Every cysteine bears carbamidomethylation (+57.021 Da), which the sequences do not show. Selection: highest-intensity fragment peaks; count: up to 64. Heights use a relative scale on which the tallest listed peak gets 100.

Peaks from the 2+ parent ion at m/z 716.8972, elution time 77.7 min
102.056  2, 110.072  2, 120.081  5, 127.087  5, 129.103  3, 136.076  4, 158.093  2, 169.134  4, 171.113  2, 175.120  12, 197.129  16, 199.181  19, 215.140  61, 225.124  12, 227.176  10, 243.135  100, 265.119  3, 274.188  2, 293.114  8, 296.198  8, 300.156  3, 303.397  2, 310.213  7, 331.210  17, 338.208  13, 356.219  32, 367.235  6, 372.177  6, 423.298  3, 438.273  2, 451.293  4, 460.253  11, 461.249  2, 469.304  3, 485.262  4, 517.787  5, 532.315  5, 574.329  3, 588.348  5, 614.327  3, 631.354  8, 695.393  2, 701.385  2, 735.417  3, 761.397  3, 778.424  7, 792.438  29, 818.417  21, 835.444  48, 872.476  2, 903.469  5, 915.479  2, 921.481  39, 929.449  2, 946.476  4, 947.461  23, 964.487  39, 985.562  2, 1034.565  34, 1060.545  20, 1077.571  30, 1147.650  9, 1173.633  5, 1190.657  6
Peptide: ELIIEGFK(+43.01)EGVR (prob. 0.90)
Share of listed intensity explained: 69%
Bond coverage: 10 of 11
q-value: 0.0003
Protein: Elongation factor 2 (fusA, Q6LXI2)
Protein positions: 565-576
Organism: Methanococcus maripaludis
Precursor neutral mass: 1431.780 Da
Order taken from the database: E1-L2
Fragment annotation: 175.120 is y(1), 274.188 is y(2), 331.210 is y(3), 460.253 is y(4), 631.354 is y(5), 778.424 is y(6), 835.444 is y(7), 964.487 is y(8), 1077.571 is y(9), 1190.657 is y(10), 243.135 is b(2), 356.219 is b(3), 469.304 is b(4), 158.093 is y(1)-17, 614.327 is y(5)-17, 761.397 is y(6)-17, 818.417 is y(7)-17, 946.476 is y(8)-18, 947.461 is y(8)-17, 1060.545 is y(9)-17, 1173.633 is y(10)-17, 225.124 is b(2)-18, 338.208 is b(3)-18, 451.293 is b(4)-18, 102.056 is a(1), 215.140 is a(2), 199.181 is internal-LI-28, 227.176 is internal-LI, 300.156 is internal-IEG, 120.081 is immonium F

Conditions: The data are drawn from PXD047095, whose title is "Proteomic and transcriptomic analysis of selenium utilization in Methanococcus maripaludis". The sample material stems from Methanococcus maripaludis. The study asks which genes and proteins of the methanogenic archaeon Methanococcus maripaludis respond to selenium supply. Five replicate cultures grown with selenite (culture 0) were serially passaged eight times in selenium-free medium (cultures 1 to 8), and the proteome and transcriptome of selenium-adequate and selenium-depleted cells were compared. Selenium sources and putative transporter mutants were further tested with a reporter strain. Conditions of this sample: strain: JJ (DSM 2067); genome: CP026606; material: cells; medium: McSe medium. Protein cleavage by trypsin. Instrument: Q Exactive (fragmentation by HCD).